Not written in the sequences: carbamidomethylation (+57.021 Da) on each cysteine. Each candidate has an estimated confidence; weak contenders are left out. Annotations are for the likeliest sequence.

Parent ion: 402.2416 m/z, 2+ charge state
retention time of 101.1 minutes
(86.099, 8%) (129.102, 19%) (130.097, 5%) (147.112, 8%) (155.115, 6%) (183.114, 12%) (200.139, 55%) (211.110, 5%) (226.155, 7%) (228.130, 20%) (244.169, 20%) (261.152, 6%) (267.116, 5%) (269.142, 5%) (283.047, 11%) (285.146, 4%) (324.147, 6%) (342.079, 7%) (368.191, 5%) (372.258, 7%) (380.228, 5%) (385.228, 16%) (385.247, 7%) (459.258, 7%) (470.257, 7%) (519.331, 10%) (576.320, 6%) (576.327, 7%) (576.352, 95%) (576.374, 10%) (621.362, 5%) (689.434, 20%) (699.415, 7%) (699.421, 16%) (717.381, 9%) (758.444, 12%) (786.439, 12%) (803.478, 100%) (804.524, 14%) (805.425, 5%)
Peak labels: 147.112 is y1 +K, 244.169 is y2 +P, 372.258 is y3 +K, 519.331 is y4 +F, 576.352 is y5 +G, 689.434 is y6 +L, 228.130 is b2 +NL, 129.102 is y1-H2O, 226.155 is y2-H2O, 211.110 is b2-NH3, 200.139 is a2, 803.478 is precursor, 86.099 is immonium L/I
Best hit: NLGFKPK (near certain)
PTMs: none | Formula: C38H62N10O9 | Calculated mass: 802.4701 Da | Error: -1.8 ppm | Explained intensity: 64% | Cleavages seen: 6 of 6 | Protein match: Alanine--tRNA ligase (alaS, P56452) | Position in protein: 113-119 | Order not shown by the fragments: none

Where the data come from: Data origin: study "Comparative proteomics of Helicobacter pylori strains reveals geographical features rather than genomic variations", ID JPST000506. Conditions of this sample: organism: Helicobacter pylori. The enzyme used for digestion was trypsin.